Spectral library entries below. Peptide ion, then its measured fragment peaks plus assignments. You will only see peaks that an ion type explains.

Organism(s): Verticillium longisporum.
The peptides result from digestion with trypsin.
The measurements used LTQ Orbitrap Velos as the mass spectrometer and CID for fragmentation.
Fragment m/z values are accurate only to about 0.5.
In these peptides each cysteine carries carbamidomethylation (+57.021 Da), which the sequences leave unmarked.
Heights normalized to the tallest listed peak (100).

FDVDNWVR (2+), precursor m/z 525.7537
175.1 12 y1
235.2 9 a2
263.2 25 b2
274.3 17 y2
362.2 4 b3
394.9 9 y6²⁺
459.1 2 b4-H2O
460.3 12 y3
477.3 10 b4
517.0 35 p-H2O²⁺
574.3 32 y4
575.4 2 y4 13C
591.4 3 b5
689.4 73 y5
690.4 2 y5 13C
777.2 4 b6
788.4 100 y6
789.5 5 y6 13C
858.5 4 b7-H2O
859.3 10 b7-NH3
860.4 1 b7-NH3 13C
876.5 9 b7
903.5 14 y7
904.6 2 y7 13C
Certainty: almost certain

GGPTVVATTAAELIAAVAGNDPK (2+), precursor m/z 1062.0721
359.1 10 y3
530.3 61 y5
531.2 9 y5 13C
601.3 48 y6
602.5 11 y6 13C
700.4 30 y7
771.2 75 y8
772.4 17 y8 13C
837.5 14 b10-H2O
842.5 73 y9
843.6 14 y9 13C
855.3 18 b10
926.3 10 b11
1150.5 9 b13-H2O
1263.6 14 b14-H2O
1268.6 23 y13
1281.5 56 b14
1282.6 10 b14 13C
1339.7 17 y14
1352.7 62 b15
1353.6 25 b15 13C
1405.5 9 b16-H2O
1423.6 45 b16
1424.6 20 b16 13C
1504.6 12 b17-H2O
1522.6 76 b17
1593.5 100 b18
1650.7 22 b19
1764.6 26 b20
1879.7 38 b21
1880.7 14 b21 13C
Certainty: almost certain

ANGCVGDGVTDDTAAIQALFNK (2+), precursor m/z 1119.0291
408.2 20 y3
485.2 11 b5-NH3
656.3 9 b7-H2O
674.2 19 b7
720.4 48 y6
721.5 15 y6 13C
812.4 22 b9-H2O
830.3 15 b9
833.5 37 y7
834.5 13 y7 13C
904.5 33 y8
905.6 13 y8 13C
1026.8 32 y20²⁺
1046.3 22 b11
1076.6 24 y10
1191.6 24 y11
1192.7 12 y11 13C
1262.3 12 b13
1306.6 23 y12
1307.7 9 y12 13C
1333.5 14 b14
1386.5 13 b15-H2O
1404.4 11 b15
1407.6 100 y13
1408.7 46 y13 13C
1499.6 15 b16-H2O
1500.6 23 b16-NH3
1506.7 9 y14
1563.6 60 y15
1564.6 26 y15 13C
1645.5 17 b17
1678.8 8 y16
1699.7 9 b18-NH3
1716.6 9 b18
1735.7 61 y17
1736.8 30 y17 13C
1829.9 14 b19
1830.8 9 b19 13C
1834.9 11 y18
1976.8 9 b20
Certainty: almost certain